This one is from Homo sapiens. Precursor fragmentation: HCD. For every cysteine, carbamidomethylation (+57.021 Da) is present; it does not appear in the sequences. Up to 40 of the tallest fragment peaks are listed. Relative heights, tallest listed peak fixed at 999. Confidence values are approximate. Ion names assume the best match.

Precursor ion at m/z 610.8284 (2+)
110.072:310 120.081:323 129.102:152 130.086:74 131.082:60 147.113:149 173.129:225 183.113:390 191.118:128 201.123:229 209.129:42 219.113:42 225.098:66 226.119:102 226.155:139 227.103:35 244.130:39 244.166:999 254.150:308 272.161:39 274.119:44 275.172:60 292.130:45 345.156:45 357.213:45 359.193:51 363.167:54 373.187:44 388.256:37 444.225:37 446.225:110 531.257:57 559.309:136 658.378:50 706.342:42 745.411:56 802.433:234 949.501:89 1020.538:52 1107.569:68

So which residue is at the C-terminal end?
K, lysine.

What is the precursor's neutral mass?
1219.642 Da, calculated as (m/z − 1.00728) × 2.

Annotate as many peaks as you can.
y2 at 244.166; b2-H2O at 183.113; Imm-F at 120.081; b3-H2O at 254.150; y8 at 802.433; b2 at 201.123; a2 at 173.129; y1-H2O at 129.102; y1 at 147.113; y2-H2O at 226.155; y5 at 559.309; int AF-CO at 191.118; y4 at 446.225; int GSV-H2O at 226.119; y9 at 949.501; y1-NH3 at 130.086; y11 at 1107.569; y7 at 745.411; int SAFG at 363.167; y10 at 1020.538; y3 at 359.193; y6 at 658.378; int FGS at 292.130; int GSVL at 357.213; int FGS-H2O at 274.119; int AF at 219.113; int GSV at 244.130; b3 at 272.161

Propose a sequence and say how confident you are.
ISAFGSVLSDPK
Match confidence: 0.99

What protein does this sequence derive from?
Dihydropyrimidine dehydrogenase [NADP(+)] (DPYD, Q12882), residues 435 to 446.

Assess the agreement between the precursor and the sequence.
Computed m/z 610.8297, giving -2.1 ppm error.

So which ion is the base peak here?
m/z 244.166: y2, the last 2 residues (PK), charge 1+.